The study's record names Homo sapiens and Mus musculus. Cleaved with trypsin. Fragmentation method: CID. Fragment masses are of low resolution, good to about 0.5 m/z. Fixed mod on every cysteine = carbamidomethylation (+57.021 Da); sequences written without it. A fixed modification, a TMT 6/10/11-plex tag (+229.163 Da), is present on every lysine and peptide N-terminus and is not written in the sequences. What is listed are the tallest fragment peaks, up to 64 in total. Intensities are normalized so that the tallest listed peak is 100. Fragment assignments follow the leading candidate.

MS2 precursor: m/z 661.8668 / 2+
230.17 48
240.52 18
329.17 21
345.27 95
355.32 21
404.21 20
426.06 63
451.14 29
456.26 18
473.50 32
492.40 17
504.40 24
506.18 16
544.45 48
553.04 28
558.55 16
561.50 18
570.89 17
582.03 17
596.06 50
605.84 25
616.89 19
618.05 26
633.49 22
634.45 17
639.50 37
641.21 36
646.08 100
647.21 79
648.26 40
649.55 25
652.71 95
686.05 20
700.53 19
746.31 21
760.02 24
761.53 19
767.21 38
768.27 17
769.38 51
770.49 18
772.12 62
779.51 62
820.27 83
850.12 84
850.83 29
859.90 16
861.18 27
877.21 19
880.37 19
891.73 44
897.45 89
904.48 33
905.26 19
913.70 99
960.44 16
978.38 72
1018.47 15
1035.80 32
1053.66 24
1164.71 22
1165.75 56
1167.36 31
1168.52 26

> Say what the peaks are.
y3 or b1: 345.27
a2: 404.21
y4-NH3: 456.26
y4: 473.50
y5: 544.45
b3-H2O: 561.50
precursor-H2O²⁺: 652.71
b5-H2O: 761.53
b5: 779.51
y8: 891.73
y9 or b7: 978.38
b8-NH3: 1018.47
b8: 1035.80

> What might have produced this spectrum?
DSFSLAQGLR
Confidence: very strong, 99%
Other possibilities: nothing close